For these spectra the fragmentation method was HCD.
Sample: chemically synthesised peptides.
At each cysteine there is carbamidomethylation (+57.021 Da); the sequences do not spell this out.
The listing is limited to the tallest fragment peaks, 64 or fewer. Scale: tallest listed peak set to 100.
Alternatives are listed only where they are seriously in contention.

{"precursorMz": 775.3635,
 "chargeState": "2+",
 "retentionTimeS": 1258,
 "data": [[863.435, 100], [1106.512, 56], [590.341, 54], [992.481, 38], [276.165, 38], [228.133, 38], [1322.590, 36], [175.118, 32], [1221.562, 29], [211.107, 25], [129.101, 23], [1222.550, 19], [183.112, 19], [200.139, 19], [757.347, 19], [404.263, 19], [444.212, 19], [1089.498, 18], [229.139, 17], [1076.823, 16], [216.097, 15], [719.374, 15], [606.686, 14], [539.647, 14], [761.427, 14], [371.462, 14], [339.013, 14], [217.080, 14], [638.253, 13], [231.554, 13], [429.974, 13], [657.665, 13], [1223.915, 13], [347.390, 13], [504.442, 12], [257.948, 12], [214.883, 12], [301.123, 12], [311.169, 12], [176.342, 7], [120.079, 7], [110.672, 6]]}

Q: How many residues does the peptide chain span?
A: The peptide has 13 residues.

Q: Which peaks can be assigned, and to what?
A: 175.118 -> y1 +R | 276.165 -> y2 +T | 404.263 -> y3 +K | 590.341 -> y4 +W | 719.374 -> y5 +E | 863.435 -> y7 +GS | 992.481 -> y8 +E | 1106.512 -> y9 +N | 1221.562 -> y10 +D | 1322.590 -> y11 +T | 228.133 -> b2 +LN | 444.212 -> b4 +TD | 1089.498 -> y9-NH3 | 211.107 -> b2-NH3 | 311.169 -> b3-H2O | 200.139 -> a2 | 216.097 -> NT internal | 217.080 -> TD internal

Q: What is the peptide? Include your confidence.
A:
1. LNTDNEGSEWKTR | confident

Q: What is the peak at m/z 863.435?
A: mz=863.435; ion=y7; description=the last 7 residues (GSEWKTR), charge 1+